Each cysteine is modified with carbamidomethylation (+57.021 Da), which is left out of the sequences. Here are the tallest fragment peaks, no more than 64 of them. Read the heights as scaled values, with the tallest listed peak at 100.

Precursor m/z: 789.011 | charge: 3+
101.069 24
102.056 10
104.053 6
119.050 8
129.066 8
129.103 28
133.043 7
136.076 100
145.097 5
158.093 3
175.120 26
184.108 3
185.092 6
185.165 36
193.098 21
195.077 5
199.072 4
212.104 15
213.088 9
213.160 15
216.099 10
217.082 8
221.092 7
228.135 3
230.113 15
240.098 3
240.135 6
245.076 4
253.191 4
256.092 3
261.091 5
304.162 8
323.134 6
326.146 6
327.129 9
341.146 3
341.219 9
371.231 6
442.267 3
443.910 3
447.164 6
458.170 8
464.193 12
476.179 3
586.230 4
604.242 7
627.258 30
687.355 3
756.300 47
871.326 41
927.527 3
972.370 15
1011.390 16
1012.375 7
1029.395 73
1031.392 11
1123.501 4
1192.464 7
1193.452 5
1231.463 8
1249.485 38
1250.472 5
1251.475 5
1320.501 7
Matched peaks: imm(Y) at 136.076, y8+ at 1029.395, y5+ at 756.300, y6+ at 871.326, y10+ at 1249.485, a2+ at 185.165, y4+ at 627.258, y1+ at 175.120, internal GY-CO at 193.098, y8-H2O+ at 1011.390, y7+ at 972.370, b2+ at 213.160, internal QT at 230.113, internal QT-H2O at 212.104, y3+ at 464.193, imm(E) at 102.056, internal TN at 216.099, b3+ at 341.219, internal TD at 217.082, y2+ at 304.162, internal AG at 129.066, y10-H2O+ at 1231.463, y8-NH3+ at 1012.375, y9+ at 1192.464, internal GY at 221.092, imm(C(cam)) at 133.043, y3-NH3+ at 447.164, imm(M) at 104.053, internal ME at 261.091, internal DE at 245.076, internal TD-H2O at 199.072, b6+ at 687.355, b4+ at 442.267, y1-NH3+ at 158.093, internal VQ at 228.135, internal TNME at 476.179
Putative peptide: LVQTNMEQTAGYGTDEYCER - very high, 99%
Modified residues: only the fixed ones
Monoisotopic mass: 2363.9998 Da
Explained intensity: 76%
Bond coverage: 14 of 19
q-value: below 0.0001
Neutral mass: 2364.011 Da
Stretches of unproven order: L1-V2, N5-M6, E7-A10

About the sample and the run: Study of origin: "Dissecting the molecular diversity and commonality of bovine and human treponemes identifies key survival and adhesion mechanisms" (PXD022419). The sample: material: cell pellet. Proteins were digested with trypsin. Instrument used: Q Exactive.